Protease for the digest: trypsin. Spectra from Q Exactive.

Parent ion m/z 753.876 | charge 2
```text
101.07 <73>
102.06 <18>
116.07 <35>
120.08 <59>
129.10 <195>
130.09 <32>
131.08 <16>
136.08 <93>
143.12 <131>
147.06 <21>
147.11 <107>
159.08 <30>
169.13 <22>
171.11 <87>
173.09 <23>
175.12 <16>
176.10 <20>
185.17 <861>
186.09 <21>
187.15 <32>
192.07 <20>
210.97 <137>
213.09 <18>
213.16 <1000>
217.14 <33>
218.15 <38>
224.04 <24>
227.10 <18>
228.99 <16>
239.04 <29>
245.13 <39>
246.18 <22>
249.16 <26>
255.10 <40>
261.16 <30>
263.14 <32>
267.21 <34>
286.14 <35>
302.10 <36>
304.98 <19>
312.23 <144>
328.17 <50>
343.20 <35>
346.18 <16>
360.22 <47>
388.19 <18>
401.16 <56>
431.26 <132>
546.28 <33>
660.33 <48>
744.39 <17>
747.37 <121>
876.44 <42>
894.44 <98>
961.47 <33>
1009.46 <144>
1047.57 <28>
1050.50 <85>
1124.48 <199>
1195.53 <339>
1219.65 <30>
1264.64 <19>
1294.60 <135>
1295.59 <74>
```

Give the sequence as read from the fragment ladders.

Precursor neutral mass is 1505.737 Da (m/z 753.876, charge state 2+).

y fragments, read from the C-terminus, starting with one water and one proton (19.018):
y1 147.11: +128.09 = K
y2 246.18: +99.07 = V
y3 360.22: +114.04 = N
y4 431.26: +71.04 = A
y5 546.28: +115.02 = D
y6 660.33: +114.05 = N
y7 747.37: +87.04 = S
y8 894.44: +147.07 = F
y9 1009.46: +115.02 = D
y10 1124.48: +115.02 = D
y11 1195.53: +71.05 = A
y12 1294.60: +99.07 = V
Remainder from the last y ion to MH+: 212.14 = a gap that may be L/I + V (this step gives no order)

In the b series, reading runs from the N-terminus and begins at a proton (1.007):
b2 213.16: +212.15 = a gap that may be L/I + V (this step gives no order)
b3 312.23: +99.07 = V
b(n) 961.47: +649.24 = an open gap

Result: {212.15}VADDFSNDANVK, incomplete where a mass is shown.

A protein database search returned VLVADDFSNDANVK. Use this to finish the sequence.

The gap of 212.15 is VL, calculated 212.152.
Peptide mass: 1505.736 Da (calculated).

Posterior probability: 0.99
Marked peaks: 213.16 = b2; 185.17 = a2; 1195.53 = y11; 1124.48 = y10; 129.10 = y1-H2O; 312.23 = b3; 1009.46 = y9; 1294.60 = y12; 431.26 = y4; 143.12 = internal VA-CO; 747.37 = y7; 147.11 = y1; 894.44 = y8; 171.11 = internal VA; 120.08 = immonium F; 401.16 = internal VADD; 660.33 = y6; 360.22 = y3; 302.10 = internal ADD; 343.20 = y3-NH3; 546.28 = y5; 961.47 = b9; 130.09 = y1-NH3; 246.18 = y2; 186.09 = internal AN